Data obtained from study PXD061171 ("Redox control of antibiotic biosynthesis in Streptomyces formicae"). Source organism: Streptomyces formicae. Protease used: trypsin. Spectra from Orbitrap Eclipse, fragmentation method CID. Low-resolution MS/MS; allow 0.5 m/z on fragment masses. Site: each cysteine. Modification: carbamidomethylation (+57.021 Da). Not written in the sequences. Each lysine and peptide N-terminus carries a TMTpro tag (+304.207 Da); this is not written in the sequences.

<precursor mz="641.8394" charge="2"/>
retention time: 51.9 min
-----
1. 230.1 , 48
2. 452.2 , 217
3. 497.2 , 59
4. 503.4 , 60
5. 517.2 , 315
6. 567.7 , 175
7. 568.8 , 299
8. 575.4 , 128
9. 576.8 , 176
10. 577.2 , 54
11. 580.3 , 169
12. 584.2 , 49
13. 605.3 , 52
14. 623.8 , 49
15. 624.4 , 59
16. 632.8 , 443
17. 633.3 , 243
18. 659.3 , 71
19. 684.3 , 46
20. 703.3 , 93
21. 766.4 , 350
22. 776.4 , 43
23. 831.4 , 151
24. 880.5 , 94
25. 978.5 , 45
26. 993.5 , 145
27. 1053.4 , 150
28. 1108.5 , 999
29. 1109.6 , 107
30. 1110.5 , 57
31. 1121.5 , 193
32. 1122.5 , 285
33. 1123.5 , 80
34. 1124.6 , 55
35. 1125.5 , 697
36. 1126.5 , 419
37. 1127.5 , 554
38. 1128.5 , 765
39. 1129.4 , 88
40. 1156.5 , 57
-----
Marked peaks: 517.2 (y4) | 703.3 (y6) | 831.4 (y7) | 452.2 (b1) | 580.3 (b2) | 766.4 (b4) | 880.5 (b5) | 993.5 (b6) | 1108.5 (b7) | 632.8 (parent-H2O++) | 1109.6 (b7 13C)
Hits:
1. FQGENLDR 99%
Mods: only the fixed ones | Formula: C49[13C]7H88N14[15N]2O18 | Share of listed intensity explained: 38% | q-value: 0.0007 | Organism: Streptomyces formicae | Order not shown by the fragments: G3-E4